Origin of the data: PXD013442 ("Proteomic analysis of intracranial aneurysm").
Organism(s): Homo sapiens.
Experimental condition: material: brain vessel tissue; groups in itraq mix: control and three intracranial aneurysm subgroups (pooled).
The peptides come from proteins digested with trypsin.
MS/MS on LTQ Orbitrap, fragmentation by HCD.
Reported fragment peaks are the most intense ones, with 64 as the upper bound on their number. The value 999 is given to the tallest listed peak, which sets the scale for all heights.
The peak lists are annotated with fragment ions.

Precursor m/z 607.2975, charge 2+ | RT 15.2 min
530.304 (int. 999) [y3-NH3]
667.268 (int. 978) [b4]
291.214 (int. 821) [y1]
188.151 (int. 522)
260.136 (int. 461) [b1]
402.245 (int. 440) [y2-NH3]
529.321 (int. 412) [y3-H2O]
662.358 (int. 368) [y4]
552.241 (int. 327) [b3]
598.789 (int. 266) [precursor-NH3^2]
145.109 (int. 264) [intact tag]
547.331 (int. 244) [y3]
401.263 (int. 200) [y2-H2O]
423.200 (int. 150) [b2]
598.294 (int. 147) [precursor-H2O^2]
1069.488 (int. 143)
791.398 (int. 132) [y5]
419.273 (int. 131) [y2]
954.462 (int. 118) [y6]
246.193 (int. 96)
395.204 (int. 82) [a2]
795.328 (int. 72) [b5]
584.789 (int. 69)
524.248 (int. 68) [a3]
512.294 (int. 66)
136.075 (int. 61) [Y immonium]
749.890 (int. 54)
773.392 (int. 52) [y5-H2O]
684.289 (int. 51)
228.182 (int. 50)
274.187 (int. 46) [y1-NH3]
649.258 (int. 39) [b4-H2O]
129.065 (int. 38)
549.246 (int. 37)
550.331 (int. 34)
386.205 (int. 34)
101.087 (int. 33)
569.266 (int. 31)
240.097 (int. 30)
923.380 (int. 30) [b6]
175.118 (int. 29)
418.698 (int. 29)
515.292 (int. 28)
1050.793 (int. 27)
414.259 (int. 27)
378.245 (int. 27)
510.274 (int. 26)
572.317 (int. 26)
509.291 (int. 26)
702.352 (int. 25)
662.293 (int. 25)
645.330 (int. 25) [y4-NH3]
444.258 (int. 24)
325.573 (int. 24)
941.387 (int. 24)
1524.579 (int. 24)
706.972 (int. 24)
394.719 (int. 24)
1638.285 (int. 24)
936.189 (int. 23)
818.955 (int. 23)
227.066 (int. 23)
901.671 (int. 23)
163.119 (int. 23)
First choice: [+144.1021]-DYEDQQK[+144.1021], probability 99%
Calculated monoisotopic mass: 1212.5866 Da
Precursor mass error: -5.1 ppm
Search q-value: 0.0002
From protein: Fibrinogen alpha chain (FGA, P02671)
Organism: Homo sapiens
Measured neutral mass: 1212.580 Da
Order taken from the database: none